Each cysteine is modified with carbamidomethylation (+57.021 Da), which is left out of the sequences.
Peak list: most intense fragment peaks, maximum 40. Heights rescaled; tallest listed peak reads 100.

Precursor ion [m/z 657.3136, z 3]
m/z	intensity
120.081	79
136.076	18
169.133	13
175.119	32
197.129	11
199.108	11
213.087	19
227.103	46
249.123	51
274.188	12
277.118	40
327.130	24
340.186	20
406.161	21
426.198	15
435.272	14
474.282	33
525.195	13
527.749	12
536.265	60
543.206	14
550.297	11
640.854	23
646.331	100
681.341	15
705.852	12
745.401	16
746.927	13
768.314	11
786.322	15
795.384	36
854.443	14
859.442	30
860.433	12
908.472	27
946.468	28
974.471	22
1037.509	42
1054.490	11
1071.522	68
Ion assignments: 175.119 y1+ +R, 474.282 y3+ +WL, 646.331 y5+ +GD, 745.401 y6+ +V, 859.442 y7+ +N, 974.471 y8+ +D, 1071.522 y9+ +P, 536.265 y9++, 705.852 y12++ +PEI, 786.322 b8+, 1054.490 y9-NH3+, 527.749 y9-NH3++, 543.206 b6-NH3+, 768.314 b8-H2O+, 199.108 int(TP), 213.087 int(PD), 227.103 int(PE), 327.130 int(PDN), 340.186 int(PEI), 426.198 int(PDNV)
Best match: GSANETPEIPDNVGDWLR - 0.99
Chemical formula: C84H128N24O31 | Calculated monoisotopic mass: 1968.9177 Da | Share of listed intensity explained: 54% | Cleavages seen: 9 of 17 | Source protein: Mitochondrial import receptor subunit TOM6 homolog (TOMM6, Q96B49) | Position in protein: 12-29 | Organism: Homo sapiens | Observed mass: 1968.919 Da | Residues whose order the peaks leave open: G1-T6, P7-E8, G14-D15, W16-L17

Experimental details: The sample analysed here came from Homo sapiens. The fragments were produced by HCD.